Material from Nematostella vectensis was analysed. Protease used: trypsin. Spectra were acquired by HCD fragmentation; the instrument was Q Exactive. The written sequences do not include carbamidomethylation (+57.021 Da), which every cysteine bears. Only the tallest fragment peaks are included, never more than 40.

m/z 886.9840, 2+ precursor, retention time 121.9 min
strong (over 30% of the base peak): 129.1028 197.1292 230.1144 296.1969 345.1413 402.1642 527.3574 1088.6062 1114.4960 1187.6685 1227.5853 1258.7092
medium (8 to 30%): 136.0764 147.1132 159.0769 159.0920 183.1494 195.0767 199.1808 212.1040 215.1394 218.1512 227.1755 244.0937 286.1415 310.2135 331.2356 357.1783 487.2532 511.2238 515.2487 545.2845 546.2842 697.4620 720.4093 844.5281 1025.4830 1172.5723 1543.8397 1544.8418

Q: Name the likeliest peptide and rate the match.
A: TQDGIAVDEFGLPVLAK
Reliability: very high, 99%
Next best: none found

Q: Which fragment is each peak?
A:
- y1-H2O, 129.1028
- y1, 147.1132
- PV internal, 197.1292
- b2-H2O, 212.1040
- y2, 218.1512
- b2, 230.1144
- QD internal, 244.0937
- DGI internal, 286.1415
- LPV internal, 310.2135
- y3, 331.2356
- b3, 345.1413
- DGIA internal, 357.1783
- b4, 402.1642
- a5, 487.2532
- b5, 515.2487
- y5, 527.3574
- y7, 697.4620
- y8, 844.5281
- y10, 1088.6062
- y11, 1187.6685
- y12, 1258.7092
- y15, 1543.8397
- y15+i, 1544.8418

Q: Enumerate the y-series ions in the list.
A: y1, y2, y3, y5, y7, y8, y10, y11, y12 and y15.

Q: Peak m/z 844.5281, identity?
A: The peak at m/z 844.5281 is assigned to y8, which represents the last 8 residues (FGLPVLAK), charge 1+.

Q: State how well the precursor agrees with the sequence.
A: Computed m/z 886.9751, giving +10.1 ppm error.

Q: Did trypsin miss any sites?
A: There are none.